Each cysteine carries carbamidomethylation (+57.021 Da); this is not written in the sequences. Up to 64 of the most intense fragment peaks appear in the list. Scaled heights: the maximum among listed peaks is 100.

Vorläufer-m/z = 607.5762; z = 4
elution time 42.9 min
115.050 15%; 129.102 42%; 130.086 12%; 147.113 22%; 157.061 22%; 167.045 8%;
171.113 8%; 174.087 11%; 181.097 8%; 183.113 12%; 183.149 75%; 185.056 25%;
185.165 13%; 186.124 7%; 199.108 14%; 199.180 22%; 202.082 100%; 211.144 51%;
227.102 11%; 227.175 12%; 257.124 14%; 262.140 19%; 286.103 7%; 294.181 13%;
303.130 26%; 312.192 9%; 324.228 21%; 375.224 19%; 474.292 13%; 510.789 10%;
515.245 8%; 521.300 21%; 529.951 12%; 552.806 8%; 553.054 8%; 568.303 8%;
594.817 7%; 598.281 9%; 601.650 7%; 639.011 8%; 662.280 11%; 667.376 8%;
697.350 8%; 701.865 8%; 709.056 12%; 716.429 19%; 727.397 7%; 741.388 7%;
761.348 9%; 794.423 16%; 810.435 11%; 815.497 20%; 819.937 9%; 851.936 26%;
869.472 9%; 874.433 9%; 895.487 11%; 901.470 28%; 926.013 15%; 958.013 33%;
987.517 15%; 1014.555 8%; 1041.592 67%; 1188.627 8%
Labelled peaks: 147.11 (y1 +K) | 262.14 (y2 +D) | 375.22 (y3 +L) | 474.29 (y4 +V) | 716.43 (y6 +NK) | 815.50 (y7 +V) | 1041.59 (y9 +PE) | 521.30 (y9++) | 1188.63 (y10 +M(+15.99)) | 594.82 (y10++) | 701.87 (y12++ +DV) | 794.42 (y14++ +GK) | 529.95 (y14+++) | 851.94 (y15++ +D) | 901.47 (y16++ +V) | 958.01 (y17++ +L) | 639.01 (y17+++) | 1014.56 (y18++ +I) | 709.06 (y19+++ +P) | 202.08 (b2 +SN) | 303.13 (b3 +T) | 129.10 (y1-H2O) | 130.09 (y1-NH3) | 819.94 (y15-CH4SO++) | 869.47 (y16-CH4SO++) | 926.01 (y17-CH4SO++) | 185.06 (b2-NH3) | 286.10 (b3-NH3) | 174.09 (a2) | 171.11 (internal-TP-CO) | 181.10 (internal-TP-H2O) | 183.15 (internal-PI-CO) | 186.12 (internal-GK) | 199.11 (internal-TP) | 199.18 (internal-IL-CO) | 211.14 (internal-PI) | 227.10 (internal-PE) | 227.18 (internal-IL) | 294.18 (internal-TPI-H2O) | 312.19 (internal-TPI) | 324.23 (internal-PIL) | 667.38 (internal-PEVNKV)
Rank 1: SNTPILVDGKDVM(+15.99)PEVNKVLDK, almost certain
Mods: oxidation on M13
Mass error: +1.2 ppm
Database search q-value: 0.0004
Protein: Glucose-6-phosphate isomerase (GPI, P06744)
Precursor neutral mass: 2426.276 Da
Residues whose order the peaks leave open: S1-N2, G9-K10, D11-V12, P14-E15, N17-K18

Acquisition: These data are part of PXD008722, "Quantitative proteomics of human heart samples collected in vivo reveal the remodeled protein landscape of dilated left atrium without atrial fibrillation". The sample under study is from Homo sapiens. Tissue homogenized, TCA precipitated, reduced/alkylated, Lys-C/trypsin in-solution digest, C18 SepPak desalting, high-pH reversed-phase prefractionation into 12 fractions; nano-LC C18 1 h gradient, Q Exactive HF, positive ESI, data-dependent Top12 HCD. Recorded for this sample: material: right atrium biopsy; clinical group: mitral valve regurgitation; fraction: 11. Enzyme used for proteolysis: trypsin. Dissociation method: HCD.